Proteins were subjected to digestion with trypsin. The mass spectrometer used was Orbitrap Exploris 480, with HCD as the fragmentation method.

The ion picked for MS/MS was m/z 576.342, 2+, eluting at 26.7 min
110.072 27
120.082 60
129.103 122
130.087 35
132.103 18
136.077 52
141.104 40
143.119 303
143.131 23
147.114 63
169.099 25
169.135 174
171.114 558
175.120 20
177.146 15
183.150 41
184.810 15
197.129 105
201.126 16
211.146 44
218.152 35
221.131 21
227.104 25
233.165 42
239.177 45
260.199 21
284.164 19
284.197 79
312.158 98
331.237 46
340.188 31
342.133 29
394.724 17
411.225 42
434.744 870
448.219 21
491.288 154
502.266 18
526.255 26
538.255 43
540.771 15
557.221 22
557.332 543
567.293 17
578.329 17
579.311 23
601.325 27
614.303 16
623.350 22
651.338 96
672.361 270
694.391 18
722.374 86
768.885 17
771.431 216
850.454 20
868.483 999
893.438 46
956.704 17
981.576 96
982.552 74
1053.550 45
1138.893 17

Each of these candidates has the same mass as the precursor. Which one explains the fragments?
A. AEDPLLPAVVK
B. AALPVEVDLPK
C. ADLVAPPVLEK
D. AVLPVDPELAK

D, sequence AVLPVDPELAK. For the b and y ions, the match counts are 2 for A, 1 for B, 1 for C and 12 for D.

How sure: secure, 99%
Ion assignments: 129.10 y1-H2O, 130.09 y1-NH3, 143.12 a2, 147.11 y1, 169.14 int(PV-CO), 171.11 b2, 183.15 int(LP-CO), 197.13 int(PV), 201.13 y2-NH3, 211.15 int(LP), 218.15 y2, 227.10 int(PE), 284.20 b3, 312.16 int(PVD), 331.24 y3, 340.19 int(PEL), 342.13 int(DPE), 411.23 int(PELA), 434.74 y8^2, 491.29 y9^2, 538.26 int(PVDPE), 557.33 y5, 651.34 int(PVDPEL), 672.36 y6, 771.43 y7, 868.48 y8, 981.58 y9